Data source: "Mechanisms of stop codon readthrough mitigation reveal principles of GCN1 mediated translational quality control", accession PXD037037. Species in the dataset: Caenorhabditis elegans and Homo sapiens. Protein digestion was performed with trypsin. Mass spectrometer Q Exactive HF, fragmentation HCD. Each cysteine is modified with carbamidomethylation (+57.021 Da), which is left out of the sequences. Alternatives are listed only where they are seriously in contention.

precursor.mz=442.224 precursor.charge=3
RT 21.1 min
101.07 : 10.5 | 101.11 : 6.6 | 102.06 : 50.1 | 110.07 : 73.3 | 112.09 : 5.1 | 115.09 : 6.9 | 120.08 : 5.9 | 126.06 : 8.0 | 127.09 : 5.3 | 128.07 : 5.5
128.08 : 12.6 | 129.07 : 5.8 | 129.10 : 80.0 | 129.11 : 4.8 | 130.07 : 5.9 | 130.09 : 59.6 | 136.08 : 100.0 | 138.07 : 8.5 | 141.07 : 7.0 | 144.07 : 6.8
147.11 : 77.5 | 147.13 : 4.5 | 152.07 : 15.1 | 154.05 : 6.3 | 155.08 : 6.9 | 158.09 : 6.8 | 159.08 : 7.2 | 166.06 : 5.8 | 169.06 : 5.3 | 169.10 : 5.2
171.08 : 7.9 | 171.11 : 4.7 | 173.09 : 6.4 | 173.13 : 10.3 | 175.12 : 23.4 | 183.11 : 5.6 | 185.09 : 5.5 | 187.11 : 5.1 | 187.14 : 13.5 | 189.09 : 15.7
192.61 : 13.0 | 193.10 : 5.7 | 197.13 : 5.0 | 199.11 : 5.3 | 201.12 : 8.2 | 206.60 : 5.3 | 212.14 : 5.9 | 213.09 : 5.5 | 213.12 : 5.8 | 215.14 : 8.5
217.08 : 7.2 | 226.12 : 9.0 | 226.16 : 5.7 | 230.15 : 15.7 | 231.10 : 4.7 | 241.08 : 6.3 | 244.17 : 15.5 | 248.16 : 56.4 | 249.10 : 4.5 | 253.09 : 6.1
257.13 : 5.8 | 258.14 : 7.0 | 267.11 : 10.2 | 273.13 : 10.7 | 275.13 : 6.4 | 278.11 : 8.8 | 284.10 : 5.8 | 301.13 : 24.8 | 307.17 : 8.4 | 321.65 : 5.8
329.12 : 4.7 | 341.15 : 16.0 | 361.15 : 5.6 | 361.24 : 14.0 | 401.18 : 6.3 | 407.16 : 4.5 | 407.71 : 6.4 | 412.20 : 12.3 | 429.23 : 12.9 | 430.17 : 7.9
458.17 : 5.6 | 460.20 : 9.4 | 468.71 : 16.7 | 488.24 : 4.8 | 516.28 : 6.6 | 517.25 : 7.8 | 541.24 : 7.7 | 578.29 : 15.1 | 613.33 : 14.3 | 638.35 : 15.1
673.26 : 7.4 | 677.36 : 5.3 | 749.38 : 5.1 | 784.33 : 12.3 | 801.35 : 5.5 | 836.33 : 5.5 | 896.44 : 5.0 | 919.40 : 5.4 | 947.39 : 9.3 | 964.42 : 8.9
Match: KYHEEGGYITK
Match confidence: firm
PTMs: none | Formula: C60H89N15O19 | Protein match: Protein F37C4.5 (CELE_ZK1055.7, O76449) | Position in protein: 451-461 | Species: Caenorhabditis elegans | Observed mass: 1323.650 Da | Residues whose order the peaks leave open: K1-Y2
Marked peaks: 136.08 [Y immonium] | 129.10 [y1-H2O+] | 147.11 [y1+] | 110.07 [H immonium] | 130.09 [y1-NH3+] | 248.16 [y2+] | 102.06 [E immonium] | 301.13 [int(YH)] | 230.15 [y2-H2O+] | 638.35 [y6+] | 361.24 [y3+] | 187.14 [int(IT-CO)] | 429.23 [b3+] | 412.20 [b3-NH3+] | 784.33 [b7-NH3+] | 273.13 [int(YH-CO)] | 267.11 [int(HE)] | 947.39 [b8-NH3+] | 964.42 [b8+] | 278.11 [int(GGY)] | 215.14 [int(IT)] | 430.17 [int(YHE)] | 517.25 [y9++] | 541.24 [b4-NH3+] | 101.11 [a1+] | 401.18 [b7++] | 801.35 [b7+] | 206.60 [b3-NH3++] | 749.38 [y7-H2O+] | 197.13 [int(IT-H2O)] | 896.44 [y8+] | 249.10 [int(HE-H2O)] | 407.16 [int(EGGY)]